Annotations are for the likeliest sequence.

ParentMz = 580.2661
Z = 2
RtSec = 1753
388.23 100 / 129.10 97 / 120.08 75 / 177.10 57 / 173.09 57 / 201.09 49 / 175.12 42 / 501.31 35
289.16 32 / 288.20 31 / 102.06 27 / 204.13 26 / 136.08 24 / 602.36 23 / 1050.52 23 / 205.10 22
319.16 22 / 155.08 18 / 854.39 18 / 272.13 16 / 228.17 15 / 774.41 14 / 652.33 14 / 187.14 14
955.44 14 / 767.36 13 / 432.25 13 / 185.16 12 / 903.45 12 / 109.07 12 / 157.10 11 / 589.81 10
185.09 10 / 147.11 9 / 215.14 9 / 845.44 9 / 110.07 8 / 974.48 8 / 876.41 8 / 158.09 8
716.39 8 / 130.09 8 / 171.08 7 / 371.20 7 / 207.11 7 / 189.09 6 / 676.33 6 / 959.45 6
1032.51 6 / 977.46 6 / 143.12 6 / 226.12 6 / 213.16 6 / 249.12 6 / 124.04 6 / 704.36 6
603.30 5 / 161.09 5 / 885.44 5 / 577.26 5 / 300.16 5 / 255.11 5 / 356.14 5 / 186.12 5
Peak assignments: 147.11 = y1; 204.13 = y2; 319.16 = y3; 432.25 = y4; 652.33 = y6; 767.36 = y7; 854.39 = y8; 955.44 = y9; 205.10 = b2; 129.10 = y1-H2O; 130.09 = y1-NH3; 186.12 = y2-H2O; 177.10 = a2; 120.08 = F immonium; 136.08 = Y immonium
Rank 1: GFTSDGYIDGK [99%]
Modifications: none | Calculated monoisotopic mass: 1158.5193 Da | Bond coverage: 8 of 10 | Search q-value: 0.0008 | Residues the ladder does not order: G1-F2, G6-Y7

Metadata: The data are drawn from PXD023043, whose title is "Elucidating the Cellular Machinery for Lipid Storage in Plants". Species: Nicotiana benthamiana. Recorded for this sample: material: leaf GFP affinity capture eluate; extract: GFP-Trap pull-down, in-gel trypsin digest. Enzymatic digestion was performed using trypsin. Measurements were performed with Q Exactive as the instrument.